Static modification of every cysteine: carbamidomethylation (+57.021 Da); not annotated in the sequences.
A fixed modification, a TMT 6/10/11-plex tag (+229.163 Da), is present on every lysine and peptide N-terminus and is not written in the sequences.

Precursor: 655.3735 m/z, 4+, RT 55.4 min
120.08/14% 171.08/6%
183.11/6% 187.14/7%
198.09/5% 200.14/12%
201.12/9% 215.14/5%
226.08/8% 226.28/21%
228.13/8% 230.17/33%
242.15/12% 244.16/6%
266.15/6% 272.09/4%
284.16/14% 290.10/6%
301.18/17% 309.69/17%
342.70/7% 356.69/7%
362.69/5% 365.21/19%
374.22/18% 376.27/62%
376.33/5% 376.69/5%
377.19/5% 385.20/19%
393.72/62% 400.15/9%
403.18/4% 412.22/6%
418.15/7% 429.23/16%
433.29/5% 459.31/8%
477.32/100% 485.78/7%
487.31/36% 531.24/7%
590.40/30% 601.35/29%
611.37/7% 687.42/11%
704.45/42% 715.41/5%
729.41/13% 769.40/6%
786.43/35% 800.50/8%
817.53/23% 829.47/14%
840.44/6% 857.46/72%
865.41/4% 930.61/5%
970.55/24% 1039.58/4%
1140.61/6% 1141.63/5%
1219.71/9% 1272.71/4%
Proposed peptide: SGLNQGAISTLQSSDILNLTK
Chance of being right: 0.99
Modifications: only the fixed ones; Elemental formula: C107[13C]8H198N28[15N]2O38; Calculated mass: 2617.4692 Da; Error: -1.7 ppm; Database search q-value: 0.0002; From protein: E3 ubiquitin-protein ligase HECTD1 (HECTD1, Q9ULT8); Position in protein: 1961-1981; Organism: Homo sapiens; Residues whose order the peaks leave open: S1-G2, S9-Q12, S13-D15
Explained peaks: y1 +K at 376.27 | y2 +T at 477.32 | y3 +L at 590.40 | y4 +N at 704.45 | y5 +L at 817.53 | y6 +I at 930.61 | y9 +SSD at 1219.71 | b2 +SG at 374.22 | b3 +L at 487.31 | b4 +N at 601.35 | b5 +Q at 729.41 | b6 +G at 786.43 | b7 +A at 857.46 | b8 +I at 970.55 | y4-NH3 at 687.42 | y5-NH3 at 800.50 | b6-NH3 at 769.40 | b7-NH3 at 840.44 | b10-H2O at 1140.61 | a3 at 459.31 | a7 at 829.47 | int. IS-H2O at 183.11 | int. TL-CO at 187.14 | int. LN-CO at 200.14 | int. IS at 201.12 | int. TL at 215.14 | int. LN at 228.13 | int. LQ at 242.15 | int. SSD-H2O at 272.09 | int. SSD at 290.10 | int. SSDI at 403.18 | int. QSSD at 418.15 | int. SDIL at 429.23 | whole tag at 230.17

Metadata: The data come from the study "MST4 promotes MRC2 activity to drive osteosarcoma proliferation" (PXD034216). The specimen is from Homo sapiens. Cell pellets lysed in SDT buffer, FASP trypsin digestion, TMT 6-plex labelling, high-pH reverse-phase fractionation, nanoLC C18 separation, Orbitrap data-dependent top10 HCD acquisition in positive mode. The protein sample was treated with trypsin for digestion. Setup: Orbitrap Fusion, HCD.